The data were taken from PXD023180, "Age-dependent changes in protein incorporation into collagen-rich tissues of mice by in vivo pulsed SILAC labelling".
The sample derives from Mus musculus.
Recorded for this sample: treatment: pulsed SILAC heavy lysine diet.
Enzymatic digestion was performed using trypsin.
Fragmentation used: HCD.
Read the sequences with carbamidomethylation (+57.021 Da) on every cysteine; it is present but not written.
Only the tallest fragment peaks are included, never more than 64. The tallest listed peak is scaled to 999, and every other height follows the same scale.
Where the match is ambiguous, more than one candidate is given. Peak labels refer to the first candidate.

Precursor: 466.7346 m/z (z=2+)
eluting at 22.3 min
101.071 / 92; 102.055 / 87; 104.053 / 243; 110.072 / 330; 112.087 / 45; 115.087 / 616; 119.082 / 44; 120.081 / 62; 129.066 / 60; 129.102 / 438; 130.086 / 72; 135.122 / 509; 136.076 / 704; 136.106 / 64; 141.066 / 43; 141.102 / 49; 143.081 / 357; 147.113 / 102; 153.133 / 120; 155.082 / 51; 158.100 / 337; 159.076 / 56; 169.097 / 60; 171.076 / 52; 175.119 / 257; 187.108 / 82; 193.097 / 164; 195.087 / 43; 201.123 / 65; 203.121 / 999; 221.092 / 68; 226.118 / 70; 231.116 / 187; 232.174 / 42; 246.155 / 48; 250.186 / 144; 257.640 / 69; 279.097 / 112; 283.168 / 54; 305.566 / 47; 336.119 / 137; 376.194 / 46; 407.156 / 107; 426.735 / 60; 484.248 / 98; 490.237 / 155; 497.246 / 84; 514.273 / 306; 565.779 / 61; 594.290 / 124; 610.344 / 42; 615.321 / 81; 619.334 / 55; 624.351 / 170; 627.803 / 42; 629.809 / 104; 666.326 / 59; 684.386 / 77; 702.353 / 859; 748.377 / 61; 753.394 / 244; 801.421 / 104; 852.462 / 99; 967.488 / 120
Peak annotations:
ion	m/z
imm(Q)	101.07
imm(M)	104.05
imm(R-17)	112.09
y1	175.12
a2	203.12
b2	231.12
y4^2	257.64
y4-17	497.25
y4	514.27
y5	615.32
y6	702.35
y7	801.42
Assignment: MVSTPQNR (prob. 99%)
Modified residues: none; Molecular formula: C37H65N13O13S; Error: +0.1 ppm; Neutral mass: 931.455 Da; Peptide ends: one end was not made by the enzyme; Residues whose order the peaks leave open: P5-N7